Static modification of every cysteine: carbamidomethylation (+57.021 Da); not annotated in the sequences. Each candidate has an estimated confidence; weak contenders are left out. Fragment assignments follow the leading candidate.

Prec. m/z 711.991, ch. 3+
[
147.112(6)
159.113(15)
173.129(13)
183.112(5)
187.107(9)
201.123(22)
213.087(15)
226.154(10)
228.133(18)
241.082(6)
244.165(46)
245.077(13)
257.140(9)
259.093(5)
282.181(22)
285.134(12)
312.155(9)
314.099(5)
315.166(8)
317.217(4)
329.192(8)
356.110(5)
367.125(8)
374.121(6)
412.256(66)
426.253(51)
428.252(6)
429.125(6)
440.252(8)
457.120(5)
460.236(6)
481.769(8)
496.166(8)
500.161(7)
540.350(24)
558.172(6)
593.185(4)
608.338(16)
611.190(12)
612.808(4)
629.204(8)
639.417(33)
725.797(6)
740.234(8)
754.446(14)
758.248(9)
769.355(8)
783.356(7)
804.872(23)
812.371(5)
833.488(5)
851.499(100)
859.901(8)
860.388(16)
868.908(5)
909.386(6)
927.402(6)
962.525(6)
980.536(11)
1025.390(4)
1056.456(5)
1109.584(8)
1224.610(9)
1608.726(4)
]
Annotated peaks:
147.11: y1
159.11: internal-SV-28
173.13: a2
183.11: b2-18
187.11: internal-SV
201.12: b2
213.09: internal-PD
226.15: y2-18
228.13: internal-VQ
241.08: internal-EE-18
244.17: y2
245.08: internal-DE
259.09: internal-EE
282.18: b3-18
312.16: internal-PDV
315.17: internal-SVQ
356.11: internal-EDE-18
374.12: internal-EDE
412.26: y4
426.25: y8^2+
428.25: b4
440.25: internal-PDVK
481.77: y9-18^2+
540.35: y5
608.34: internal-PDVKPA
612.81: y11^2+
639.42: y6
754.45: y7
769.36: y14-98^2+
804.87: y15-98^2+
812.37: b8-98
833.49: y8-18
851.50: y8
868.91: y16-98^2+
927.40: b9-98
962.53: y9-18
980.54: y9
1025.39: b9
1056.46: b10-98
1109.58: y10
1224.61: y11
1608.73: y15-98
Suggested sequence: LSVQAS(ph)DEDEEPDVKPAPK
Confidence: near certain, 99%
Calculated mass: 2132.9515 Da
Cleavages seen: 12 of 18
Measured neutral mass: 2132.951 Da
Order taken from the database: L1-S2, V3-Q4, A5-E8, P16-A17

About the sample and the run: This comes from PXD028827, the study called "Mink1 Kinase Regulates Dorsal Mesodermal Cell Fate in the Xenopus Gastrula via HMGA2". The specimen is from Xenopus tropicalis. Conditions of this sample: material: whole embryo lysate, soluble fraction; genotype: mink1 crispant; treatment: Cas9 with mink1 sgRNA injection; time: stage 12. The mass spectrometer used for acquisition was LTQ Orbitrap Elite.